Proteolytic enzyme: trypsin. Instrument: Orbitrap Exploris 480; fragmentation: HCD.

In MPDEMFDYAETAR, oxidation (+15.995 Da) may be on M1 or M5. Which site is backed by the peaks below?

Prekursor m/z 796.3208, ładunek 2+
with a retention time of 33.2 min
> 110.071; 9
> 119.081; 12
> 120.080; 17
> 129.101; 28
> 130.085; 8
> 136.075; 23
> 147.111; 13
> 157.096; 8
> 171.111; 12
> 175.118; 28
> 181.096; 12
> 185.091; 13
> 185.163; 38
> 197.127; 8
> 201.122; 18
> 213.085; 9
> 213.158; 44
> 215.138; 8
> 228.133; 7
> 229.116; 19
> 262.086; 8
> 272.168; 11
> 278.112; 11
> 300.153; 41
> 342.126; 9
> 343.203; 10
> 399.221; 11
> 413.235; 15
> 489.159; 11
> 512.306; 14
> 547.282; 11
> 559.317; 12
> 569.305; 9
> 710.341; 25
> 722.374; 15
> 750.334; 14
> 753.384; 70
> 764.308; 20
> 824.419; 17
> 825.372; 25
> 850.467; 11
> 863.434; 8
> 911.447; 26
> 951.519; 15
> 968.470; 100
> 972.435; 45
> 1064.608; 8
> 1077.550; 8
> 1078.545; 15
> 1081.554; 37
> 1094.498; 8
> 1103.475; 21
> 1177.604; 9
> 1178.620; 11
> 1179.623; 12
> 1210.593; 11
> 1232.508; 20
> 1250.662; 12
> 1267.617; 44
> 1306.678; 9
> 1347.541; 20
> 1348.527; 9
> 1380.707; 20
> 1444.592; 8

The site turns out to be M1: M[+15.9949]PDEMFDYAETAR. Localization to M1 is in line with y9+ at 1103.475, y10+ at 1232.508 and y11+ at 1347.541; localization to M5 is not.

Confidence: 0.99
Assignments:
imm F 120.080
imm Y 136.075
y1+ 175.118
b2-CH4SO+ 181.096
int. PDE 342.126
b4+ 489.159
y5+ 547.282
y6+ 710.341
y7+ 825.372
y8+ 972.435
y9+ 1103.475
y10+ 1232.508
y11+ 1347.541
y12+ 1444.592
Likely also present: LVIGEIGSAPSPEAPR (2+), giving b2+ 213.158, y2+ 272.168, y3+ 343.203, b5+ 512.306, y7+ 753.384, y8+ 824.419, y9+ 911.447, y10+ 968.470, y11+ 1081.554, y12+ 1210.593, y13+ 1267.617, y14+ 1380.707